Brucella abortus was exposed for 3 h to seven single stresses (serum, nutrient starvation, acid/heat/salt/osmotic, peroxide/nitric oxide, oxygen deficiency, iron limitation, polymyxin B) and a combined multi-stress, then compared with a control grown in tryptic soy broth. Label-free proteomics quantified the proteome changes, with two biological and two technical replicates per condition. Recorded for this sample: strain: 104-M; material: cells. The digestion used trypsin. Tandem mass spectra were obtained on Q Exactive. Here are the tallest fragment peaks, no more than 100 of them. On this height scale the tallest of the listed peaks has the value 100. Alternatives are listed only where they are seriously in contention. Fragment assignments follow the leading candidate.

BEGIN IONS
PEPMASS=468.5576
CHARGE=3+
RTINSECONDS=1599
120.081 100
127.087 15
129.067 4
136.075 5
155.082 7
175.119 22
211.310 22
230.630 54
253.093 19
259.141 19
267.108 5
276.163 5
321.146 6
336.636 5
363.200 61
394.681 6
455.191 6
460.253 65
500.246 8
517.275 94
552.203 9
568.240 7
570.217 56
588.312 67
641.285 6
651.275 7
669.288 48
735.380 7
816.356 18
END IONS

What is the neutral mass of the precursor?
It is 1402.651 Da, since (m/z − 1.00728) × 3 gives that value.

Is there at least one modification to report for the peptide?
Negative.

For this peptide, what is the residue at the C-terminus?
Arginine, i.e. R.

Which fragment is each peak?
175.119	y1 +R
363.200	y3 +ST
460.253	y4 +P
230.630	y4 2+
517.275	y5 +G
259.141	y5 2+
588.312	y6 +A
735.380	y7 +F
455.191	b4
570.217	b5 +D
669.288	b6 +V
816.356	b7 +F
500.246	y5-NH3
552.203	b5-H2O
651.275	b6-H2O
127.087	int(GP-CO)
129.067	int(AG)
155.082	int(GP)
253.093	int(HD)
267.108	int(EH)
120.081	imm F

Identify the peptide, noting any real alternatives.
TSEHDVFAGPSTR
Posterior probability: 0.99